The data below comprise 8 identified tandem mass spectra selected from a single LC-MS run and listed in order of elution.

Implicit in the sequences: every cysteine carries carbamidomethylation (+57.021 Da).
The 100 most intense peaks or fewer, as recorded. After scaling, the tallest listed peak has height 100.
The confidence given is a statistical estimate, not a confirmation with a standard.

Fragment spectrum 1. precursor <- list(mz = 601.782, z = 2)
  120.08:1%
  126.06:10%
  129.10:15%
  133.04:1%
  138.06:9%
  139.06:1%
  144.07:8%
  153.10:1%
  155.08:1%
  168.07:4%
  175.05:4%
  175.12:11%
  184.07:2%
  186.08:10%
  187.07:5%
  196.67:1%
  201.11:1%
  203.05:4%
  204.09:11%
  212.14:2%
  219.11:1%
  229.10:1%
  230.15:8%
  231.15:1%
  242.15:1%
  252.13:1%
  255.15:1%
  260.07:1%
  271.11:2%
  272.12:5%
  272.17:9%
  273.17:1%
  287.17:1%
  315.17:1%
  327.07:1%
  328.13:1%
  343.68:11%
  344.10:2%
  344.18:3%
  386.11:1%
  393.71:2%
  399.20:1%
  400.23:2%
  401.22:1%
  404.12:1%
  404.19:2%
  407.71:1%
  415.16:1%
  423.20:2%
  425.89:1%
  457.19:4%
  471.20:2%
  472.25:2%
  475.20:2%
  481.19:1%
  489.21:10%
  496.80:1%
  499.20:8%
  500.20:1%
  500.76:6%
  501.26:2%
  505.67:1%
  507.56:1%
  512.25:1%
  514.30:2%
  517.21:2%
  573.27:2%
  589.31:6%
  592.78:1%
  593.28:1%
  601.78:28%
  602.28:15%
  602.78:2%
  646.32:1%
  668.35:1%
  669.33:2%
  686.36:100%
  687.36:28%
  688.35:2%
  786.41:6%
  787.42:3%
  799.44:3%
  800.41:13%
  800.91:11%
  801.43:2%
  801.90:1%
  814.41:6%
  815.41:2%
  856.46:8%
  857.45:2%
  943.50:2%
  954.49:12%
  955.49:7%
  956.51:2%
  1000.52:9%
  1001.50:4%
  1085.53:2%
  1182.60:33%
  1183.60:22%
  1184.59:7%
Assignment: [+42.0106]-CGSGLPGKNDR
Estimated probability: 0.99
Labelled peaks: 133.04 -> imm. C(cam), 155.08 -> int(PG), 175.05 -> a1, 175.12 -> y1, 203.05 -> b1, 260.07 -> b2, 315.17 -> int(GSGL), 343.68 -> y6++, 344.18 -> y6++ 13C, 386.11 -> b4-H2O, 400.23 -> y7++, 404.12 -> b4, 404.19 -> y3, 472.25 -> y9++, 489.21 -> a5, 499.20 -> b5-H2O, 500.20 -> b5-H2O 13C, 500.76 -> y10++, 501.26 -> y10++ 13C, 512.25 -> int(PGKND), 517.21 -> b5, 589.31 -> y5, 592.78 -> p-H2O++, 593.28 -> p-H2O++ 13C, 601.78 -> p++, 602.28 -> p++ 13C, 602.78 -> p++ 13C2, 668.35 -> y6-H2O, 669.33 -> y6-NH3, 686.36 -> y6, 687.36 -> y6 13C, 799.44 -> y7, 856.46 -> y8, 943.50 -> y9, 1000.52 -> y10

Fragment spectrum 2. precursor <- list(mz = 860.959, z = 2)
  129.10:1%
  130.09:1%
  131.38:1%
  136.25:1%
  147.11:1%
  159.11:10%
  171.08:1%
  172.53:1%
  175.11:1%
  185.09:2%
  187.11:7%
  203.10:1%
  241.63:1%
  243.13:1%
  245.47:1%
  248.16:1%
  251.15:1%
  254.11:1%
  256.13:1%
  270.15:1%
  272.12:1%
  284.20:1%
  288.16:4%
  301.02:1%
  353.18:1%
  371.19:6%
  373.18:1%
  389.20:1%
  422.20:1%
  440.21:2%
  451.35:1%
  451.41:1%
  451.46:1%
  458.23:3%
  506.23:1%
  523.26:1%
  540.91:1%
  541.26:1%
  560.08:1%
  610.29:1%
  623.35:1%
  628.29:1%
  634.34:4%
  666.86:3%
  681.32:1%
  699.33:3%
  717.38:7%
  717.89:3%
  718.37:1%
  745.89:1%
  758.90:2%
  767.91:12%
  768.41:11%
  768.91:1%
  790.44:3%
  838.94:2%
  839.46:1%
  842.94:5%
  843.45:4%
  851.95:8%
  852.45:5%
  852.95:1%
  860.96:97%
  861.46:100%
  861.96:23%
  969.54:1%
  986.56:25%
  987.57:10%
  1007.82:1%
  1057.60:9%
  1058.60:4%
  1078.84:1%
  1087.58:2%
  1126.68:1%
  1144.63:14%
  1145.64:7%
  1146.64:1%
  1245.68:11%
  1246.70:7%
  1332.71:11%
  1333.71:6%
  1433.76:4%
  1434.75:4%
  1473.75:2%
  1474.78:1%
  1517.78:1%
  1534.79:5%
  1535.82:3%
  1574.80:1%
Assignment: SVTTSTSAPVRPTSTTK
Estimated probability: 0.99
Labelled peaks: 129.10 -> y1-H2O, 130.09 -> y1-NH3, 147.11 -> y1, 159.11 -> a2, 175.11 -> int(TT-CO), 185.09 -> int(TT-H2O), 187.11 -> b2, 203.10 -> int(TT), 248.16 -> y2, 256.13 -> int(SAP), 270.15 -> b3-H2O, 288.16 -> b3, 371.19 -> b4-H2O, 389.20 -> b4, 458.23 -> b5-H2O, 623.35 -> y12++, 634.34 -> y6, 666.86 -> y13++, 717.38 -> y14++, 717.89 -> y14++ 13C, 758.90 -> y15-H2O++, 767.91 -> y15++, 768.41 -> y15++ 13C, 768.91 -> y15++ 13C2, 790.44 -> y7, 851.95 -> p-H2O++, 860.96 -> p++, 861.46 -> p++ 13C, 861.96 -> p++ 13C2, 969.54 -> y9-NH3, 986.56 -> y9, 987.57 -> y9 13C, 1057.60 -> y10, 1058.60 -> y10 13C, 1087.58 -> b11, 1144.63 -> y11, 1245.68 -> y12, 1246.70 -> y12 13C, 1332.71 -> y13, 1333.71 -> y13 13C, 1433.76 -> y14, 1434.75 -> y14 13C, 1473.75 -> b15, 1517.78 -> y15-NH3, 1534.79 -> y15, 1574.80 -> b16

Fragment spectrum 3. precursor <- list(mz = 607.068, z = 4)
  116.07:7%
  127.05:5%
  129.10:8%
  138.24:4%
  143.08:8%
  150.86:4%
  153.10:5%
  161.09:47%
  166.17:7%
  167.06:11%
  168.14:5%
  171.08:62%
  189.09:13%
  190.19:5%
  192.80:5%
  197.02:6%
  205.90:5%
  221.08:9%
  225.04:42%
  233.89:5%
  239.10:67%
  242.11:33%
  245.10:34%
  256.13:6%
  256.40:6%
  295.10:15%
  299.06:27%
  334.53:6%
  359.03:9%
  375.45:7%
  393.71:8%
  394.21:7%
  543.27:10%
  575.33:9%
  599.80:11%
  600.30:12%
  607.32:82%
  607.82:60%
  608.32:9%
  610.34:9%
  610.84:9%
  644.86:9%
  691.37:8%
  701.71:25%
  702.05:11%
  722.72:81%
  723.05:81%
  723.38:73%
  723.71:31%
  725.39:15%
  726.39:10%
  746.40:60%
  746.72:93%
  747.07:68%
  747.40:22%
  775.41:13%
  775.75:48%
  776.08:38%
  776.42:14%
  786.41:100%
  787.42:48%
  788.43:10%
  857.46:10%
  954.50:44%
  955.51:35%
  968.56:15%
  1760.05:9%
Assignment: TSAPVRPTSTTKPM[+15.9949]PAPTSQTPR
Estimated probability: 0.90
Labelled peaks: 161.09 -> a2, 171.08 -> b2-H2O, 189.09 -> b2, 242.11 -> b3-H2O, 245.10 -> int(PM[+15.9949]), 256.13 -> int(SAP), 393.71 -> y7++, 394.21 -> y7++ 13C, 599.80 -> y11++, 600.30 -> y11++ 13C, 722.72 -> y20+++, 723.05 -> y20+++ 13C, 723.38 -> y20+++ 13C2, 723.71 -> y20+++ 13C3, 746.40 -> y21+++, 775.41 -> y22+++, 786.41 -> y7, 787.42 -> y7 13C, 788.43 -> y7 13C2, 857.46 -> y8, 954.50 -> y9, 955.51 -> y9 13C

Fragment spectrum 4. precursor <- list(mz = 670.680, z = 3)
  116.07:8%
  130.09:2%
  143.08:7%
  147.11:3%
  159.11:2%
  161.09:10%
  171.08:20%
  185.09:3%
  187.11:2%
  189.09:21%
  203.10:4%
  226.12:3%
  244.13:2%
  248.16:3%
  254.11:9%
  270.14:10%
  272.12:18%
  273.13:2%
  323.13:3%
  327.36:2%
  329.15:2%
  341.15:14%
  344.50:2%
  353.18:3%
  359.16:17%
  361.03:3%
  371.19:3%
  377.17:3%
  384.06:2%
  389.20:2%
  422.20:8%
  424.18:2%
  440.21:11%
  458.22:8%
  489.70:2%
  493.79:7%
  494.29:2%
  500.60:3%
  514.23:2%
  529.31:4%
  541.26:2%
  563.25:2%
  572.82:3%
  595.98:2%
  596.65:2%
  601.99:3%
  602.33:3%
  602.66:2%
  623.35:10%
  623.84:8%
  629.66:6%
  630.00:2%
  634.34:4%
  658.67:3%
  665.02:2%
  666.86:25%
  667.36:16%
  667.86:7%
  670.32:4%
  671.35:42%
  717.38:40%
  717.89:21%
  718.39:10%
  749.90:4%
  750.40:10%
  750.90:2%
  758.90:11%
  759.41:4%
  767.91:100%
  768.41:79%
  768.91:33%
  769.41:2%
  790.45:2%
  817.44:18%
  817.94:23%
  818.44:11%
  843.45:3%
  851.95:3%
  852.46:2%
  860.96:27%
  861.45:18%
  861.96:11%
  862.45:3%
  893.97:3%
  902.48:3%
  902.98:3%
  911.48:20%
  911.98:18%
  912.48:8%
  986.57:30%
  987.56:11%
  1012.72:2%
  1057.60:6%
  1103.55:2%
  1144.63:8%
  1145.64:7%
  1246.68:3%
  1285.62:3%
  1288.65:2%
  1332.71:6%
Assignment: STTSVTTSTSAPVRPTSTTK
Estimated probability: 0.90
Labelled peaks: 116.07 -> y2-NH3++, 130.09 -> y1-NH3, 147.11 -> y1, 159.11 -> int(SV-CO), 161.09 -> a2, 171.08 -> b2-H2O, 185.09 -> int(TT-H2O), 187.11 -> int(SV), 189.09 -> b2, 203.10 -> int(TT), 248.16 -> y2, 272.12 -> b3-H2O, 273.13 -> b3-H2O 13C, 359.16 -> b4-H2O, 377.17 -> b4, 389.20 -> int(TTSV), 458.22 -> b5-H2O, 493.79 -> y9++, 494.29 -> y9++ 13C, 529.31 -> y10++, 572.82 -> y11++, 623.35 -> y12++, 623.84 -> y12++ 13C, 634.34 -> y6, 665.02 -> p-NH3+++, 666.86 -> y13++, 667.36 -> y13++ 13C, 667.86 -> y13++ 13C2, 717.38 -> y14++, 717.89 -> y14++ 13C, 718.39 -> y14++ 13C2, 758.90 -> y15-H2O++, 759.41 -> y15-H2O++ 13C, 767.91 -> y15++, 768.41 -> y15++ 13C, 768.91 -> y15++ 13C2, 769.41 -> y15++ 13C3, 790.45 -> y7, 817.44 -> y16++, 817.94 -> y16++ 13C, 818.44 -> y16++ 13C2, 851.95 -> y17-H2O++, 860.96 -> y17++, 902.48 -> y18-H2O++, 902.98 -> y18-H2O++ 13C, 911.48 -> y18++, 911.98 -> y18++ 13C, 912.48 -> y18++ 13C2, 986.57 -> y9, 987.56 -> y9 13C, 1057.60 -> y10, 1144.63 -> y11, 1145.64 -> y11 13C, 1332.71 -> y13

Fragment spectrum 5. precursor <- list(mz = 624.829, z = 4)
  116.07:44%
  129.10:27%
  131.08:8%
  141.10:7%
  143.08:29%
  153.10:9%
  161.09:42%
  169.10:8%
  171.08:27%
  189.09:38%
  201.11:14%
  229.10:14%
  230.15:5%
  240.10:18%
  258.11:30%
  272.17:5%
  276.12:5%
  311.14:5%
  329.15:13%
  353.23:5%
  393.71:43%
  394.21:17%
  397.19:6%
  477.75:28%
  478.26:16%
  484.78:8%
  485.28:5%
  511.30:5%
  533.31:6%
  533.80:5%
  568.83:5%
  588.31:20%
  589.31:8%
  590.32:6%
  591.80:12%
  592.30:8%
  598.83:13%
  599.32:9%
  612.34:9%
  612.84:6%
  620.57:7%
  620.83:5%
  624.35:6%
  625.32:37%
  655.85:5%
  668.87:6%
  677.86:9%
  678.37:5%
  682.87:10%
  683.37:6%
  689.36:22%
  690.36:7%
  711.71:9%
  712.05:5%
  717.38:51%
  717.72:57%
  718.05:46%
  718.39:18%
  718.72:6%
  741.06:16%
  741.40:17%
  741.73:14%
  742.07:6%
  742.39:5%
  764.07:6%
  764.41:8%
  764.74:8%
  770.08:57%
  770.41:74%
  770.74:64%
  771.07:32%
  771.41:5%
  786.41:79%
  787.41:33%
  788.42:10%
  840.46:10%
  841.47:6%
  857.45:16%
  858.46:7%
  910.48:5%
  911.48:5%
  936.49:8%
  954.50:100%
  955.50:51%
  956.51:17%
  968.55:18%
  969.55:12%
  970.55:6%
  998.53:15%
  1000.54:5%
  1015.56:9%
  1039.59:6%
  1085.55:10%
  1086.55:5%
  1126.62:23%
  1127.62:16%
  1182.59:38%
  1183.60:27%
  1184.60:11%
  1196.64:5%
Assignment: STSAPVRPTSTTKPMPAPTSQTPR
Estimated probability: 0.98
Labelled peaks: 141.10 -> int(AP-CO), 161.09 -> a2, 169.10 -> int(AP), 171.08 -> b2-H2O, 189.09 -> b2, 201.11 -> int(PM-CO), 229.10 -> int(PM), 230.15 -> int(TK), 258.11 -> b3-H2O, 272.17 -> y2, 276.12 -> b3, 329.15 -> b4-H2O, 353.23 -> int(PVR), 393.71 -> y7++, 394.21 -> y7++ 13C, 397.19 -> int(PMPA), 477.75 -> y9++, 478.26 -> y9++ 13C, 588.31 -> y5, 589.31 -> y5 13C, 591.80 -> y11++, 592.30 -> y11++ 13C, 620.57 -> p-NH3++++, 620.83 -> p-NH3++++ 13C, 655.85 -> y12++, 689.36 -> y6, 690.36 -> y6 13C, 717.38 -> y20+++, 717.72 -> y20+++ 13C, 718.05 -> y20+++ 13C2, 718.39 -> y20+++ 13C3, 741.06 -> y21+++, 741.40 -> y21+++ 13C, 741.73 -> y21+++ 13C2, 742.07 -> y21+++ 13C3, 770.08 -> y22+++, 770.41 -> y22+++ 13C, 770.74 -> y22+++ 13C2, 771.07 -> y22+++ 13C3, 786.41 -> y7, 787.41 -> y7 13C, 788.42 -> y7 13C2, 857.45 -> y8, 858.46 -> y8 13C, 936.49 -> y9-H2O, 954.50 -> y9, 955.50 -> y9 13C, 956.51 -> y9 13C2, 1182.59 -> y11, 1183.60 -> y11 13C, 1184.60 -> y11 13C2

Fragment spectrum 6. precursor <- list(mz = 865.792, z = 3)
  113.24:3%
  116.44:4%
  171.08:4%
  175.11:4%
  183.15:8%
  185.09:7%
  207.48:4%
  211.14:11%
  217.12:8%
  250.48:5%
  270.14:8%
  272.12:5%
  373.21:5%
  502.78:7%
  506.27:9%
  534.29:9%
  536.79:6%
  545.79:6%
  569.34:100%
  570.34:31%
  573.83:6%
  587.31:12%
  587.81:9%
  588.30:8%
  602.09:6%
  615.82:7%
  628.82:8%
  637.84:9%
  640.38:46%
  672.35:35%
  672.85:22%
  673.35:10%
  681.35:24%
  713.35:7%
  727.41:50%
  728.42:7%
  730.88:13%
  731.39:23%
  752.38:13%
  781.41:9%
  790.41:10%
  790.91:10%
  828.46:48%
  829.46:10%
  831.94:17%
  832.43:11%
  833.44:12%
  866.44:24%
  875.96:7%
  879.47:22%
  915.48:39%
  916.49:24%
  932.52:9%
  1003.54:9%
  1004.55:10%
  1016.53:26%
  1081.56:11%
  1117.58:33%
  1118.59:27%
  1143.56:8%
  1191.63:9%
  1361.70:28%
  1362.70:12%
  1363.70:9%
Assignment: LPPPEPTTVASTTSVTTSTSAPVRPT
Estimated probability: 0.99
Labelled peaks: 183.15 -> a2, 211.14 -> b2, 217.12 -> y2, 373.21 -> y3, 534.29 -> b5, 569.34 -> y5, 570.34 -> y5 13C, 640.38 -> y6, 727.41 -> y7, 828.46 -> y8, 829.46 -> y8 13C, 833.44 -> b8, 915.48 -> y9, 916.49 -> y9 13C, 932.52 -> b9, 1003.54 -> b10, 1004.55 -> b10 13C, 1016.53 -> y10, 1117.58 -> y11, 1118.59 -> y11 13C, 1191.63 -> b12, 1361.70 -> b14-H2O, 1362.70 -> b14-H2O 13C, 1363.70 -> b14-H2O 13C2

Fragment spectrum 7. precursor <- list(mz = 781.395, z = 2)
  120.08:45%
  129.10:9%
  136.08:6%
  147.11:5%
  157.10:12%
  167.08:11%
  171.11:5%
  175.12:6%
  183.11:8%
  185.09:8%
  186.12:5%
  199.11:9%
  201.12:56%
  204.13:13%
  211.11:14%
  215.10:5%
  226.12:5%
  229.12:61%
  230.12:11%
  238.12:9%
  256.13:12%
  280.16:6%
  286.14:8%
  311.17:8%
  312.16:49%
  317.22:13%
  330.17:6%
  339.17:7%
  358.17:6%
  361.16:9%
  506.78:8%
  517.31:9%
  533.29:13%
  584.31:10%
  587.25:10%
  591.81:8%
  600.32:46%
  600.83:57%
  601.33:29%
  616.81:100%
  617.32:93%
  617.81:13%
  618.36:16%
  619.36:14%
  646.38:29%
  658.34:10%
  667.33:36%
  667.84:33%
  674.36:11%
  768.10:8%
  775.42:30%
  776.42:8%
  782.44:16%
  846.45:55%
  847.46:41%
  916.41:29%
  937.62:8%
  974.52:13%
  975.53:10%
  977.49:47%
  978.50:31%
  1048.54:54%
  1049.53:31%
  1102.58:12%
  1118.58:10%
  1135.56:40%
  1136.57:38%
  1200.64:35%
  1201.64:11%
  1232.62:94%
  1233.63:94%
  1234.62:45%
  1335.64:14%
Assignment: EVTPSAMAELTDLGK
Estimated probability: 0.99
Labelled peaks: 129.10 -> y1-H2O, 147.11 -> y1, 157.10 -> int(PS-CO), 167.08 -> int(PS-H2O), 171.11 -> int(LG), 185.09 -> int(PS), 186.12 -> y2-H2O, 199.11 -> int(TP), 201.12 -> a2, 204.13 -> y2, 211.11 -> b2-H2O, 229.12 -> b2, 230.12 -> b2 13C, 238.12 -> int(PSA-H2O), 256.13 -> int(PSA), 286.14 -> int(TPS), 312.16 -> b3-H2O, 317.22 -> y3, 330.17 -> b3, 533.29 -> y5, 587.25 -> int(PSAMAE), 616.81 -> y12++, 617.32 -> y12++ 13C, 617.81 -> y12++ 13C2, 646.38 -> y6, 658.34 -> y13-H2O++, 667.33 -> y13++, 667.84 -> y13++ 13C, 775.42 -> y7, 776.42 -> y7 13C, 846.45 -> y8, 847.46 -> y8 13C, 916.41 -> b9, 977.49 -> y9, 978.50 -> y9 13C, 1048.54 -> y10, 1135.56 -> y11, 1136.57 -> y11 13C, 1232.62 -> y12, 1233.63 -> y12 13C

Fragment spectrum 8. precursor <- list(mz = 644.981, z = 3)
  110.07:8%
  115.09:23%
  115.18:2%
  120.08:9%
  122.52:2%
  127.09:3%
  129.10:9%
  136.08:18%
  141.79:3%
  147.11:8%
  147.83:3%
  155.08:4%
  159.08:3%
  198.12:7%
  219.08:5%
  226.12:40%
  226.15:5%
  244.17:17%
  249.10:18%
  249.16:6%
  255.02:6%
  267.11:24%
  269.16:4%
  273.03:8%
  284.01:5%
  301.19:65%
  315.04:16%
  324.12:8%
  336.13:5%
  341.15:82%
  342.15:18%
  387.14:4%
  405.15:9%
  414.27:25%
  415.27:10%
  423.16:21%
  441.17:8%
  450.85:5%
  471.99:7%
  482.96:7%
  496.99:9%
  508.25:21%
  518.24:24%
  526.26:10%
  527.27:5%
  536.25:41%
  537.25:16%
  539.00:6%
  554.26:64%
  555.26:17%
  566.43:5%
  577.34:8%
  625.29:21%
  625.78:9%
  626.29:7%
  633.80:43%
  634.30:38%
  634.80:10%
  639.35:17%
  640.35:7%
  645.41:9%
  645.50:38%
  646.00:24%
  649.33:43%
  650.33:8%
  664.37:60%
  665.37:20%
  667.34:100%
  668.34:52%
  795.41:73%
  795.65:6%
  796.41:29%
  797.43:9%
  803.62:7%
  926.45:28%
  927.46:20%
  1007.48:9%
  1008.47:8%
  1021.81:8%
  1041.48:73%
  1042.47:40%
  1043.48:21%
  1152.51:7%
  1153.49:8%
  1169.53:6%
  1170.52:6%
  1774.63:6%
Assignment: EHSSLLPQDMMSYIGPK
Estimated probability: 0.99
Labelled peaks: 110.07 -> imm. H, 127.09 -> int(GP-CO), 129.10 -> y1-H2O, 136.08 -> imm. Y, 147.11 -> y1, 155.08 -> int(GP), 198.12 -> int(PQ-CO), 219.08 -> int(MS), 226.12 -> int(PQ), 226.15 -> y2-H2O, 244.17 -> y2, 249.10 -> b2-H2O, 267.11 -> b2, 301.19 -> y3, 336.13 -> b3-H2O, 341.15 -> int(PQD), 342.15 -> int(PQD) 13C, 414.27 -> y4, 415.27 -> y4 13C, 423.16 -> b4-H2O, 441.17 -> b4, 526.26 -> a5, 527.27 -> y14+++, 536.25 -> b5-H2O, 537.25 -> b5-H2O 13C, 554.26 -> b5, 555.26 -> b5 13C, 577.34 -> y5, 625.29 -> y11-NH3++, 633.80 -> y11++, 634.30 -> y11++ 13C, 634.80 -> y11++ 13C2, 639.35 -> a6, 640.35 -> a6 13C, 649.33 -> b6-H2O, 650.33 -> b6-H2O 13C, 664.37 -> y6, 665.37 -> y6 13C, 667.34 -> b6, 668.34 -> b6 13C, 795.41 -> y7, 796.41 -> y7 13C, 926.45 -> y8, 927.46 -> y8 13C, 1007.48 -> b9, 1041.48 -> y9, 1152.51 -> y10-NH3, 1169.53 -> y10

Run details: The sample material stems from Homo sapiens. Which fragmentation method? HCD.